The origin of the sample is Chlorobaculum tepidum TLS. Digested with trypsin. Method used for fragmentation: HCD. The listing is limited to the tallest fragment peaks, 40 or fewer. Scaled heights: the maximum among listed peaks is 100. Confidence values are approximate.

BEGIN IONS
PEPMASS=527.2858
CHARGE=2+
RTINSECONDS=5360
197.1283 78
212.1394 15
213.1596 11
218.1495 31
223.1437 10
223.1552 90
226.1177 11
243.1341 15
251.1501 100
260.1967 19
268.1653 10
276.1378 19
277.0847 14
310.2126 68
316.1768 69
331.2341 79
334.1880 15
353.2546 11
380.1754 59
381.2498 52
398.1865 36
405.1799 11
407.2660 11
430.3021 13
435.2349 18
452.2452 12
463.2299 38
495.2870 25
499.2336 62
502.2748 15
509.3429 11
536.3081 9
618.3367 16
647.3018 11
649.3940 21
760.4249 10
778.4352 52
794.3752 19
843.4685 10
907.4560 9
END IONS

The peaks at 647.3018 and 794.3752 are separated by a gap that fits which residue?
Observed difference: 147.0734. Matching residue: phenylalanine (F). Residue mass: 147.0684.

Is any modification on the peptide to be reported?
Yes, this peptide has oxidation on M1.

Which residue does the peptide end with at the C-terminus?
K, that is, lysine.

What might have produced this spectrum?
M[Oxidation]KELEFLK
Estimated probability: 0.99
Runners-up: none in contention

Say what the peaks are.
  778.4352 y6
  495.2870 parent-CH4SO²⁺
  649.3940 y5
  260.1967 y2
  276.1378 b2
  794.3752 b6
  212.1394 b2-CH4SO
  407.2660 y3
  405.1799 b3
  647.3018 b5
  760.4249 y6-H2O
  907.4560 b7
  536.3081 y4

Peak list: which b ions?
b2, b3, b5, b6 and b7.

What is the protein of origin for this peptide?
Methylenetetrahydrofolate reductase (metF, Q8KCP5), residues 160 to 167.

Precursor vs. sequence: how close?
Using the theoretical m/z of 527.2861, one obtains an error of -0.5 ppm.

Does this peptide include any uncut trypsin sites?
Yes, 1; the enzyme did not cut after K2.